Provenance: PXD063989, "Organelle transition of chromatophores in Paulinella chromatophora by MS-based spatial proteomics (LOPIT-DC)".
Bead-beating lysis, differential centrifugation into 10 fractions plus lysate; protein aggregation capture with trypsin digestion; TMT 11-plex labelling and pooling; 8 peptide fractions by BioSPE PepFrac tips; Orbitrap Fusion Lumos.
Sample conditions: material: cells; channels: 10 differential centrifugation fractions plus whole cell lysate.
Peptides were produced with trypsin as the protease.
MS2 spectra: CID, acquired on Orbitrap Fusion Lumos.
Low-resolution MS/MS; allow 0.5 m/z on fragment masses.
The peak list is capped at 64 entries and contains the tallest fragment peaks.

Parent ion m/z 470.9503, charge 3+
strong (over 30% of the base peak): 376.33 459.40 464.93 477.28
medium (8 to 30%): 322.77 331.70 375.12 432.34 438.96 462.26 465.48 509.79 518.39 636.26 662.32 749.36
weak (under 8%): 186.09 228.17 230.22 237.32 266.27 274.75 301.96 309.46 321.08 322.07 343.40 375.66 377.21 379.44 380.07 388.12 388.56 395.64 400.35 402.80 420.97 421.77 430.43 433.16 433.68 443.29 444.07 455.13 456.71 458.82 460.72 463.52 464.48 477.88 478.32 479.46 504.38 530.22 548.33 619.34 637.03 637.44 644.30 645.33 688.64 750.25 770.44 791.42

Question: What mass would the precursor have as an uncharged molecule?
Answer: It comes to 1409.829 Da, via (m/z − 1.00728) × 3.

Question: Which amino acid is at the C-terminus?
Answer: Lysine (K)

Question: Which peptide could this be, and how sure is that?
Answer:
1) (tmt)-GSYVLNATK(tmt) - 98%

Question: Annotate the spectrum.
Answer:
* 464.93 = p-H2O+++
* 376.33 = y1+
* 477.28 = y2+
* 518.39 = b8++
* 432.34 = b6++
* 636.26 = b4+
* 322.77 = y4-H2O++
* 749.36 = b5+
* 375.12 = b5++
* 331.70 = y4++
* 662.32 = y4+
* 548.33 = y3+
* 750.25 = b5+ 13C
* 644.30 = y4-H2O+
* 377.21 = y1+ 13C
* 388.12 = y5++

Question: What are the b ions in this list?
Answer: b4, b5, b6 and b8.